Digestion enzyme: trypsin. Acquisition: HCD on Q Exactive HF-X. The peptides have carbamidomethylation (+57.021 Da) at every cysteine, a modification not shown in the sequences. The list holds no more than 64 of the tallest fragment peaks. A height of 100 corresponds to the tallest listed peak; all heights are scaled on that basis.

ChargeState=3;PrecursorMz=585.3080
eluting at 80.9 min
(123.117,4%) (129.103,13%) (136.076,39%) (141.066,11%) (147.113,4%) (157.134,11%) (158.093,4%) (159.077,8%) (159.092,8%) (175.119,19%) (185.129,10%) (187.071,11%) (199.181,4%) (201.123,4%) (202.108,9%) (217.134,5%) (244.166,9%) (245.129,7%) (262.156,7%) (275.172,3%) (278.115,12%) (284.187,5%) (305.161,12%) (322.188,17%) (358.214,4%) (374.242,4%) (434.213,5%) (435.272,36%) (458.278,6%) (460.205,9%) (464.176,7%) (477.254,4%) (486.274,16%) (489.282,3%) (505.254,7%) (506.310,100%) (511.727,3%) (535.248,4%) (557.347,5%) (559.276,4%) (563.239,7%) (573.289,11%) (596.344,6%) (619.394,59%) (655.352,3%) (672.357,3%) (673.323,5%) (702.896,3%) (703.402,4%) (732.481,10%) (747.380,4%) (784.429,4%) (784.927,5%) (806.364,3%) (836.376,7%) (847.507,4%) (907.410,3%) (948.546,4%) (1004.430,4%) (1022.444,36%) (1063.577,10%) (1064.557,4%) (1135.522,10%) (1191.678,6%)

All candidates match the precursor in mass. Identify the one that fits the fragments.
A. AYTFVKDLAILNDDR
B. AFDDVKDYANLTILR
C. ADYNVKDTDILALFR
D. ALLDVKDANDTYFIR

ADYNVKDTDILALFR, candidate C.

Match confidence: almost certain
Assigned peaks: Y immonium 136.076, LA-CO internal 157.134, y1-NH3 158.093, a2 159.077, y1 175.119, LA internal 185.129, b2 187.071, YN internal 278.115, y2-NH3 305.161, y2 322.188, y3 435.272, KDTD internal 460.205, b4 464.176, y4-NH3 489.282, y4 506.310, b9(2+) 511.727, a5 535.248, b5 563.239, y10(2+) 596.344, y5 619.394, b6-H2O 673.323, y12(2+) 702.896, y12(2+) iso1 703.402, y6 732.481, y13(2+) 784.429, y13(2+) iso1 784.927, b7 806.364, y7 847.507, b8 907.410, y8 948.546, b9-H2O 1004.430, b9 1022.444, y9 1063.577, b10 1135.522, y10 1191.678